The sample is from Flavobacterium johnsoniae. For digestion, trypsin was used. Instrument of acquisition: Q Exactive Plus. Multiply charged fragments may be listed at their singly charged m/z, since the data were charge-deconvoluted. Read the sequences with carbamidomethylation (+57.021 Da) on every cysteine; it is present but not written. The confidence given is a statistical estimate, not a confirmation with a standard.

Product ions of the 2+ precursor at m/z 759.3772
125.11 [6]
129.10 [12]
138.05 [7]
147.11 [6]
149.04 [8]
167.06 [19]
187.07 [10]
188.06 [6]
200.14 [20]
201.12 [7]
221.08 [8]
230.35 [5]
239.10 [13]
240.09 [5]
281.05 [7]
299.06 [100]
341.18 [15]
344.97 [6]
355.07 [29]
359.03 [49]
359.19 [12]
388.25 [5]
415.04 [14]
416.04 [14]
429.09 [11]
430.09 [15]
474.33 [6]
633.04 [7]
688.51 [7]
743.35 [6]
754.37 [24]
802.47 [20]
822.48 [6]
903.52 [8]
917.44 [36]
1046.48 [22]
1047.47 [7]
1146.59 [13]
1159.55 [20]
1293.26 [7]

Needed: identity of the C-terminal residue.
K, that is, lysine.

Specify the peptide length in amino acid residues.
Length: 13 residues.

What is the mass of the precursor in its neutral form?
(m/z − 1.00728) × 2 = 1516.740 Da.

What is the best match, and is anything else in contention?
LSGTLEYYNTQTK (almost certain, 99%)

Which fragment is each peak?
917.44 is y7; 754.37 is y6; 1046.48 is y8; 1159.55 is y9; 341.18 is b4-H2O; 359.19 is b4; 129.10 is y1-H2O; 201.12 is b2; 147.11 is y1

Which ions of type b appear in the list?
b2 and b4.